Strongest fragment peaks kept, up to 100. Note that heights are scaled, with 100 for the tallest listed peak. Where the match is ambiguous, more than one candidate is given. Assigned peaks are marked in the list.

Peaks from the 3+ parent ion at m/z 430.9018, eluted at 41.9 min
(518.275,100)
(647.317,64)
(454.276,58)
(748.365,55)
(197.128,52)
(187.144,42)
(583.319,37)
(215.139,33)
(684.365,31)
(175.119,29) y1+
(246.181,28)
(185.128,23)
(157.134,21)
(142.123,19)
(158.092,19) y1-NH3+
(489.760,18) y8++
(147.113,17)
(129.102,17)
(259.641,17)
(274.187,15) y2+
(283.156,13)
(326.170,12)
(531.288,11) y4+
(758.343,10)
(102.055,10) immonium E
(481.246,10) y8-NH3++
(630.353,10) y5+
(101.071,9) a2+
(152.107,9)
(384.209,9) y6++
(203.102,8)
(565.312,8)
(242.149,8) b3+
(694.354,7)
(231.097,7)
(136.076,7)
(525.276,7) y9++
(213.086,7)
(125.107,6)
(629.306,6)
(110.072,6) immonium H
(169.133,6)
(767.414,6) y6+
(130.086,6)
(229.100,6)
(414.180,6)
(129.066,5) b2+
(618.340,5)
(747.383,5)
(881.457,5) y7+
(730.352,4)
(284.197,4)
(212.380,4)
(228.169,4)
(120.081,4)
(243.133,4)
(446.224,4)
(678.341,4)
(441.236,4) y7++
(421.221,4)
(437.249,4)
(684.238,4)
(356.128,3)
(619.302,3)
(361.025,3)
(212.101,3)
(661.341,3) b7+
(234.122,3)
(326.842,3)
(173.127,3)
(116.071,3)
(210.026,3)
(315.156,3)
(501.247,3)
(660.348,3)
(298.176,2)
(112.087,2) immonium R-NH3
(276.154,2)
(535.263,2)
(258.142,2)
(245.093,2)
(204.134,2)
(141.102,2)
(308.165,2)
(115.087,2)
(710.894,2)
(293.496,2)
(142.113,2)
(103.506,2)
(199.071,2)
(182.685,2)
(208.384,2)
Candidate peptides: {"GALAPNHVQEVR": "99%"}
Mods: none
Formula: C55H91N19O17
Precursor error: -0.4 ppm
Explained intensity: 18%
From protein: Leucine-rich single-pass membrane protein 2 (Lsmem2, A0A571BE98)
Residues: 20-31
Measured neutral mass: 1289.684 Da
Order not shown by the fragments: G1-A2, Q9-E10

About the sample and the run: The sample was obtained from Mus musculus. The sample: genotype: wild type; material: heart; extract: integral membrane fraction (carbonate-extracted); time: adult. Digestion protease: trypsin.